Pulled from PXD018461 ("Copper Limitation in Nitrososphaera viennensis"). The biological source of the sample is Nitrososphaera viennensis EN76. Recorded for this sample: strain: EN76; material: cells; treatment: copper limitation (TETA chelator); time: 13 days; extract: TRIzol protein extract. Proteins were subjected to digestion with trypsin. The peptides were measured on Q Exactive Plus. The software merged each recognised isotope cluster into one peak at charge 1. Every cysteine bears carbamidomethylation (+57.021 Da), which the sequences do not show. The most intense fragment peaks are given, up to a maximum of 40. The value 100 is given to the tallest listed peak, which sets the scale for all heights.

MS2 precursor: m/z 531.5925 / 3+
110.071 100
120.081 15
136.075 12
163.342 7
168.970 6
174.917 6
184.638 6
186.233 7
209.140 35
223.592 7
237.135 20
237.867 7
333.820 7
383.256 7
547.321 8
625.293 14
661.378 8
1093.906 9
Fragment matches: immonium H 110.071, immonium F 120.081, immonium Y 136.075, a2 209.140, b2 237.135, y5 625.293
Assignment: HVIFGYNHFESSR (0.60) / anything else (0.40)